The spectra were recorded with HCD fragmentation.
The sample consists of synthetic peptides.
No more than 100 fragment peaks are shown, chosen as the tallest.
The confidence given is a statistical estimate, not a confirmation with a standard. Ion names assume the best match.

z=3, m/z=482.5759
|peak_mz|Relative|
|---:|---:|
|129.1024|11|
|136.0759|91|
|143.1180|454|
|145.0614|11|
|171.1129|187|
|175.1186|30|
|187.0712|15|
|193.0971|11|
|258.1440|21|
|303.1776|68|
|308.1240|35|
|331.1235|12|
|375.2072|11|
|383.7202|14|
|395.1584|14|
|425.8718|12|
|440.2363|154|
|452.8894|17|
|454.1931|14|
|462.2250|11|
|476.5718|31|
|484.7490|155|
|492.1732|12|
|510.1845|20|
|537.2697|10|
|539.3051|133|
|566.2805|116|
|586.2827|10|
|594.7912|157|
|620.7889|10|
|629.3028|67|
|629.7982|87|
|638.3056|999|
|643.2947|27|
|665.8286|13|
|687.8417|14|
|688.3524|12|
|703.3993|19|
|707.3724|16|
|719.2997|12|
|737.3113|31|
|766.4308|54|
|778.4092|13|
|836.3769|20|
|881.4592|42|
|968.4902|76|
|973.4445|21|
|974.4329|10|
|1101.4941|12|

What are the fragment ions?
175.1186 is y1 +R; 303.1776 is y2 +Q; 440.2363 is y3 +H; 539.3051 is y4 +V; 766.4308 is y6 +QV; 383.7202 is y6++; 881.4592 is y7 +D; 968.4902 is y8 +S; 484.7490 is y8++; 566.2805 is y9++ +Y; 594.7912 is y10++ +G; 638.3056 is y11++ +S; 425.8718 is y11+++; 687.8417 is y12++ +V; 171.1129 is b2 +AV; 258.1440 is b3 +S; 375.2072 is y6-NH3++; 586.2827 is y10-NH3++; 629.3028 is y11-H2O++; 629.7982 is y11-NH3++; 143.1180 is a2; 476.5718 is precursor-H2O+++; 145.0614 is int SG; 308.1240 is int SGY; 331.1235 is int SDQ; 395.1584 is int SGYS; 136.0759 is imm Y

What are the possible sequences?
AVSGYSDQVVHQR
Posterior probability: 99%